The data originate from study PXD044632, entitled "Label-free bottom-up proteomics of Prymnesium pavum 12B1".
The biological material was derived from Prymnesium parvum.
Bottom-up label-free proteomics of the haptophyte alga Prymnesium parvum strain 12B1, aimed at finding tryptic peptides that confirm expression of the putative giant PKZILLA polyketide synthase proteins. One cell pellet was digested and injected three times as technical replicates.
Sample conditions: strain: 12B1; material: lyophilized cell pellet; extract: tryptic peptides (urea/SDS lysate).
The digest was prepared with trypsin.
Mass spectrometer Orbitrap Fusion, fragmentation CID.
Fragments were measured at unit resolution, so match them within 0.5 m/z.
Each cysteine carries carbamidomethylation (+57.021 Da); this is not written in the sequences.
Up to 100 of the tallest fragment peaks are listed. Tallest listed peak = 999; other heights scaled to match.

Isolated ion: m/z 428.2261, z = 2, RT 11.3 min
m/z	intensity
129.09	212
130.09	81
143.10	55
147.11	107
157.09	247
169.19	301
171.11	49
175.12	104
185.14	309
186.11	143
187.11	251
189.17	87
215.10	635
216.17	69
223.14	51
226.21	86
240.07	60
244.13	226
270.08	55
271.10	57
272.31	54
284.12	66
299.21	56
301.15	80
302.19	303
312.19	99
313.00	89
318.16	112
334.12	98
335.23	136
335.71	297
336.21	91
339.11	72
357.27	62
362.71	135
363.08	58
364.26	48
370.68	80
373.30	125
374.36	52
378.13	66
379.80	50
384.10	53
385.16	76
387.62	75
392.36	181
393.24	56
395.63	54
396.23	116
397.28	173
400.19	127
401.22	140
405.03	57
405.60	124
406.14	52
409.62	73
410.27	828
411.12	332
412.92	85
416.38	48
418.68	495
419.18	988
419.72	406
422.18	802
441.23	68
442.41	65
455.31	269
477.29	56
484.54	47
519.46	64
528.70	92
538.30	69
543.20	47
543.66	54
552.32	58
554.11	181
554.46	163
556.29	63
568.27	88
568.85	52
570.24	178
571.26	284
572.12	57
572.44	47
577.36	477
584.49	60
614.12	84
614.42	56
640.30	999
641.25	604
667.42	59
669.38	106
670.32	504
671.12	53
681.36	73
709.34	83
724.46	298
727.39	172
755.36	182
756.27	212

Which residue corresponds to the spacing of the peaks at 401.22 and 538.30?
They sit 137.08 apart, and that matches histidine (H) (residue mass 137.06).

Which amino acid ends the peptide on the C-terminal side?
Lysine, symbol K.

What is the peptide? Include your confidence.
MGLVHNGK, probability 0.99

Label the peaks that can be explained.
147.11 y_1, 318.16 y_3, 455.31 y_4, 554.46 y_5, 667.42 y_6, 724.46 y_7, 362.71 y_7^2, 189.17 b_2, 302.19 b_3, 401.22 b_4, 538.30 b_5, 709.34 b_7, 129.09 y_1-H2O, 187.11 y_2-NH3, 301.15 y_3-NH3, 171.11 b_2-H2O, 284.12 b_3-H2O, 419.18 prec-H2O^2

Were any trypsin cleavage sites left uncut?
Missed cleavages: none.

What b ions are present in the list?
b2, b3, b4, b5 and b7.